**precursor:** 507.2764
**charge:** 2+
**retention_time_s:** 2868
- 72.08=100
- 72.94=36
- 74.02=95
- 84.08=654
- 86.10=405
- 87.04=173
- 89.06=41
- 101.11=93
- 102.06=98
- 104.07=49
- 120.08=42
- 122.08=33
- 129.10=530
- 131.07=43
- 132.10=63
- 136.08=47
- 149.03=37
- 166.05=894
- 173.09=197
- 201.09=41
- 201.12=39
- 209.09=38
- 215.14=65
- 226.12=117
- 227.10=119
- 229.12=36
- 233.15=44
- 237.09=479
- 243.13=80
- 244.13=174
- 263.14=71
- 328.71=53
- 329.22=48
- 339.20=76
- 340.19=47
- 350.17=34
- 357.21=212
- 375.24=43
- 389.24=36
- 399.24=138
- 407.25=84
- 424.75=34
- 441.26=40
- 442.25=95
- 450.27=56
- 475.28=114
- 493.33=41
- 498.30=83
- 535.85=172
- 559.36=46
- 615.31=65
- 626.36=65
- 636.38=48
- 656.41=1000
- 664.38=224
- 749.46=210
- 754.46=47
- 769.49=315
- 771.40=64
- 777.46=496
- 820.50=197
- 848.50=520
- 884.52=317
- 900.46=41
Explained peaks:
166.05 → y1 +M(ox)
237.09 → y2 +A
350.17 → y3 +L
615.31 → y6 +PPA
900.46 → y8 +ER
243.13 → b2 +LE
399.24 → b3 +R
664.38 → b6 +PPA
777.46 → b7 +L
389.24 → b7(2+)
848.50 → b8 +A
424.75 → b8(2+)
173.09 → y2-CH4SO
357.21 → y4-CH4SO
215.14 → a2
636.38 → a6
749.46 → a7
820.50 → a8
475.28 → precursor-CH4SO(2+)
450.27 → internal-PPALA
86.10 → immonium L/I
102.06 → immonium E
Best candidate: LERPPALAM(ox)
P(correct): 0.99
Other possibilities: -
Precursor mass error: +0.7 ppm
Share of listed intensity explained: 46%
Backbone bonds with an ion: 6 of 8
Source protein: Membrane-associated tyrosine- and threonine-specific cdc2-inhibitory kinase (PKMYT1, Q99640)
Protein positions: 2-10
Organism: Homo sapiens
Measured neutral mass: 1012.538 Da

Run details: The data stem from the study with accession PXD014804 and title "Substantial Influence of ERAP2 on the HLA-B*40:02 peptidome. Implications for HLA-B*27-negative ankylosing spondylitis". Derived from Homo sapiens. The sample: strain: HMy2.C1R transfected with HLA-B*40:02; material: B lymphoblastoid cells; extract: HLA class I-bound peptides (W6/32 immunoaffinity, acid elution). No digest: the peptides were measured without adding a protease. Instrument = Q Exactive; fragmentation = HCD.